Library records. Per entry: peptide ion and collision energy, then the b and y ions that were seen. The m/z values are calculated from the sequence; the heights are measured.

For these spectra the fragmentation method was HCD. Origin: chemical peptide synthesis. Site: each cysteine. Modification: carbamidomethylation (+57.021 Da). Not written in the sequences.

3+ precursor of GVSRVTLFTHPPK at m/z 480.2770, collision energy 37
341.218 / 100 y3
244.166 / 37 y2
600.346 / 19 b6
713.430 / 13 b7
400.230 / 10 b4
147.113 / 9 y1
726.393 / 8 y6
641.867 / 7 y11(2+)
961.547 / 7 b9
860.499 / 6 b8
157.097 / 5 b2
499.299 / 5 b5
579.325 / 5 y5
478.277 / 4 y4
239.642 / 3 y4(2+)
300.677 / 2 b6(2+)
549.806 / 2 b10(2+)
839.477 / 2 y7

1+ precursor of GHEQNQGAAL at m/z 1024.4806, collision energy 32
694.290 / 100 b6
452.189 / 97 b4
822.349 / 88 b8
324.130 / 86 b3
893.386 / 83 b9
195.088 / 67 b2
566.232 / 65 b5
751.312 / 40 b7

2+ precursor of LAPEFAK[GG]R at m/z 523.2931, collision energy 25
431.233 / 100 y6(2+)
861.458 / 10 y6
635.362 / 5 y4
185.128 / 4 b2
466.751 / 4 y7(2+)
488.294 / 2 y3
764.405 / 2 y5

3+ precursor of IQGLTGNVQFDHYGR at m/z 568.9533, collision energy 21
732.355 / 100 y13(2+)
242.150 / 30 b2
647.302 / 20 y11(2+)
596.778 / 8 y10(2+)
796.384 / 7 y14(2+)
299.171 / 5 b3
703.844 / 5 y12(2+)
412.255 / 3 b4
532.263 / 2 y4
568.268 / 1 y9(2+)
794.358 / 1 y6
922.417 / 1 y7

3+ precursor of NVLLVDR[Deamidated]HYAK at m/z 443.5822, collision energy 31
518.272 / 100 y4
214.119 / 39 b2
445.230 / 27 y7(2+)
790.384 / 27 y6
889.453 / 24 y7
381.213 / 22 y3
501.772 / 20 y8(2+)
147.113 / 17 y1
218.150 / 14 y2
259.640 / 14 y4(2+)
327.203 / 9 b3
395.696 / 9 y6(2+)
558.314 / 9 y9(2+)
675.357 / 7 y5
338.182 / 6 y5(2+)
1002.537 / 5 y8
406.237 / 4 b7(2+)

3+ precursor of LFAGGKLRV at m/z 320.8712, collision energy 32
629.409 / 100 y6
315.208 / 48 y6(2+)
700.446 / 46 y7
387.271 / 43 y3
350.727 / 36 y7(2+)
572.388 / 23 y5
286.698 / 17 y5(2+)
515.366 / 10 y4
274.187 / 9 y2
424.261 / 5 y8(2+)
258.187 / 4 y4(2+)
261.160 / 2 b2